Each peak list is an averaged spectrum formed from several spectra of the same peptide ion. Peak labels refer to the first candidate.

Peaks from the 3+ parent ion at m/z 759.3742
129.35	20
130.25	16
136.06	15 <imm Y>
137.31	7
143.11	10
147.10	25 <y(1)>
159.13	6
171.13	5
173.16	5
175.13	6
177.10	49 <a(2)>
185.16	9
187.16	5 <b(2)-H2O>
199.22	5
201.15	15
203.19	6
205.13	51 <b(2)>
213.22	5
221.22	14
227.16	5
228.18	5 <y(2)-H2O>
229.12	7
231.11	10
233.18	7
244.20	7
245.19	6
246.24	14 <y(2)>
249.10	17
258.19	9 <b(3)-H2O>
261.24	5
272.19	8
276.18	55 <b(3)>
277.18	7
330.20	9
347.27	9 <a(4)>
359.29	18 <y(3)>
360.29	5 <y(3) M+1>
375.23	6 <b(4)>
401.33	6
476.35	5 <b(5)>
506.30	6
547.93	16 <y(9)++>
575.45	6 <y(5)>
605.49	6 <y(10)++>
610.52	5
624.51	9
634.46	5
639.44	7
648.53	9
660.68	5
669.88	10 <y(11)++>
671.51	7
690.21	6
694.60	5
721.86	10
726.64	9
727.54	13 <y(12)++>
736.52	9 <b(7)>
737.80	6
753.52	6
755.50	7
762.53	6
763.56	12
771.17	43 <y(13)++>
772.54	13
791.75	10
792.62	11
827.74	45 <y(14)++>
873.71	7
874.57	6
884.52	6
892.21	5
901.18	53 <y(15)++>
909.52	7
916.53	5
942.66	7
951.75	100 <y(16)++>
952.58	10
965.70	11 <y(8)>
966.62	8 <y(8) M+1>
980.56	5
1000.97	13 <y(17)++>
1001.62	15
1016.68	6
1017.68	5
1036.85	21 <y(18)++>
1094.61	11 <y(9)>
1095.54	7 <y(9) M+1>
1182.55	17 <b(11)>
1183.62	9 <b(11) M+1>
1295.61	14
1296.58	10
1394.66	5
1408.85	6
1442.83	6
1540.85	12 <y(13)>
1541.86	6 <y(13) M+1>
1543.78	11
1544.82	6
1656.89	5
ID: GFAVTFISDEDERYATDLVK - 99%
Molecular formula: C102H154N24O35
Calculated mass: 2275.1008 Da
Matched intensity: 57%
Order taken from the database: G1-F2, R13-A15, T16-D17

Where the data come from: Sampled organism(s): Zea mays. Fragmentation | HCD. The fragment scans are low resolution (about ±0.5 m/z).